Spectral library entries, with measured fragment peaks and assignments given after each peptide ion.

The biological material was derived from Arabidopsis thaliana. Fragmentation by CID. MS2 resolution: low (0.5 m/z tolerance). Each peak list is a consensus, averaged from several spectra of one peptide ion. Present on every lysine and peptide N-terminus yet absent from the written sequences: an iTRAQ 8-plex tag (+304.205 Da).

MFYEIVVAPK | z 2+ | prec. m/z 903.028
376.41	8	?
404.34	14	?
418.23	15	?
436.11	13	b1
451.38	66	y1
452.35	13	y1 isotope
489.49	8	?
508.40	14	?
530.37	11	y2-H2O or y7++
547.47	13	?
548.31	89	y2
549.65	8	?
565.49	10	?
583.41	21	b2
619.48	30	y3
663.82	8	?
667.84	13	?
682.48	14	?
687.38	8	?
718.32	27	a3 or y4
719.35	11	?
729.03	8	?
746.44	23	b3
769.77	10	?
793.45	11	?
796.81	8	?
807.55	9	?
808.34	9	?
816.72	9	?
817.69	20	y5
829.18	8	?
836.84	16	?
837.56	17	?
846.54	12	?
847.57	8	?
869.11	14	?
875.36	40	b4
883.35	12	?
884.40	25	?
885.42	10	?
891.97	34	?
892.84	84	?
893.55	15	?
894.23	11	p-H2O++
930.69	10	y6
950.64	9	?
965.45	13	?
987.82	10	?
988.54	43	b5
1005.51	11	?
1009.65	8	?
1023.80	10	?
1059.67	12	y7
1086.87	23	?
1087.59	46	b6
1088.71	13	b6 isotope
1089.77	9	?
1094.73	8	?
1095.73	11	?
1102.48	9	?
1118.66	10	?
1120.51	21	?
1122.61	12	?
1185.87	18	?
1186.61	61	b7
1187.60	20	b7 isotope
1190.80	9	?
1222.81	15	y8
1223.75	16	?
1237.81	9	?
1239.04	8	?
1257.57	100	b8
1258.74	19	b8 isotope
1315.79	15	?
1316.74	9	?
1334.86	11	?
1350.67	22	?
1351.72	32	?
1352.70	8	?
1367.74	8	?
1368.76	15	?
1369.95	13	?
1397.12	11	?
1399.75	36	?
1400.75	16	?
1479.71	8	?
1496.82	37	?
1497.79	45	?
1498.73	31	?
1499.86	11	?
1500.83	57	?
1501.90	12	?
1582.50	31	?
1583.91	32	?
1584.91	11	?
1585.64	11	?
1586.89	14	?
1658.97	12	?
1660.80	11	?
1661.90	8	?
Assignment confidence: 0.99

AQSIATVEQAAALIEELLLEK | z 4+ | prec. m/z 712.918
219.27	5	?
221.25	5	?
287.31	9	?
343.84	16	?
352.69	12	?
376.34	5	b1
388.33	23	b5++
429.62	13	?
430.33	10	?
438.69	16	?
451.26	48	y1
479.31	74	?
488.30	11	b7++
504.29	7	b2
544.09	5	?
552.79	5	?
562.38	6	y2-H2O
573.28	19	b3-H2O
574.35	6	?
579.44	6	?
580.35	34	y2
581.37	12	y2 isotope
589.38	5	y7++
591.38	17	b3
638.11	4	?
643.32	19	b10-H2O++
644.29	8	?
646.08	5	y8++
652.45	92	b10++
653.38	8	?
658.51	5	?
675.72	18	?
679.08	5	?
686.43	14	b4-H2O
687.65	15	?
688.29	13	b11++
692.27	13	?
693.46	26	y3
694.53	5	y3 isotope
702.36	4	?
704.25	8	b4
723.34	5	b12++
738.28	6	y10++
751.12	42	?
752.00	16	?
757.48	11	b5-H2O
771.16	18	b13-H2O++
773.70	37	y11++
774.65	12	?
775.48	21	b5
776.44	6	b5 isotope
779.76	6	?
780.68	13	?
794.32	19	?
808.94	8	y12++
809.69	10	?
827.47	10	b14-H2O++
828.15	6	?
836.74	12	b14++
837.59	5	?
842.85	7	?
843.81	4	?
858.61	25	b6-H2O
864.85	11	?
865.81	11	?
866.70	5	?
871.01	19	?
871.83	39	?
872.83	24	?
873.79	14	?
876.40	5	b6
877.10	8	?
877.93	22	?
937.49	75	y14++
938.20	100	?
939.20	7	?
956.77	15	b16-H2O++
957.59	5	?
987.25	19	y15++
988.19	9	?
1013.32	26	b17-H2O++
1022.05	5	b17++
1023.08	7	?
1037.81	37	y16++
1038.58	11	?
1039.19	7	?
1069.76	29	b18-H2O++
1070.76	6	?
1073.05	36	y17++
1073.82	30	?
1078.75	8	b18++
1079.58	6	?
1126.34	12	b19-H2O++
1127.49	7	?
1134.96	5	?
1190.60	7	?
1200.16	5	?
1424.10	5	?
1655.91	4	?
1656.83	6	?
Assignment confidence: 0.99

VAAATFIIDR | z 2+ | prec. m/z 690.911
219.37	5	?
305.30	8	?
376.34	10	a1
403.32	7	y3
404.38	48	b1
405.38	6	b1 isotope
436.30	5	?
450.55	6	?
451.33	40	?
452.47	11	?
475.33	14	b2
505.29	6	?
508.47	7	?
522.24	7	?
546.53	13	b3
549.29	11	?
550.19	14	?
551.00	6	?
579.52	9	?
615.18	34	?
615.97	14	?
617.29	15	b4
619.76	11	?
635.07	5	?
636.46	35	?
637.52	12	?
638.41	11	?
639.29	6	?
663.50	6	y5
668.16	8	?
669.58	7	?
671.79	46	?
672.58	46	?
673.50	24	?
675.61	6	?
677.55	16	?
678.43	8	?
679.51	16	?
680.66	13	?
681.91	18	p-H2O++
701.08	7	?
705.71	6	?
706.39	11	?
707.23	7	?
715.57	41	?
716.55	10	?
722.64	10	?
723.62	44	?
724.51	17	?
757.74	9	?
764.50	13	y6
777.47	6	?
780.31	6	?
781.21	5	?
799.71	6	?
808.19	17	?
809.30	7	?
810.99	7	?
811.79	11	?
835.64	15	y7
836.57	9	y7 isotope
837.72	6	?
847.55	7	b6-H2O
865.94	6	?
880.95	43	?
881.72	26	?
882.79	16	?
883.79	6	?
884.45	7	?
906.64	24	y8
907.67	14	y8 isotope
917.60	5	?
922.32	16	?
923.32	30	?
924.30	57	?
925.33	20	?
926.33	11	?
927.37	5	?
959.55	6	y9-H2O
967.73	9	?
968.58	5	?
977.56	100	y9
978.64	59	?
979.72	17	?
1076.72	71	?
1077.65	39	?
1078.69	11	?
1097.63	8	?
1098.59	8	?
1160.31	6	?
1162.67	9	?
1163.86	9	?
1206.77	16	b9
1207.78	12	b9 isotope
1228.50	8	?
1229.52	6	?
1234.92	5	?
1235.83	5	?
1236.82	7	?
1342.63	6	?
Assignment confidence: 0.99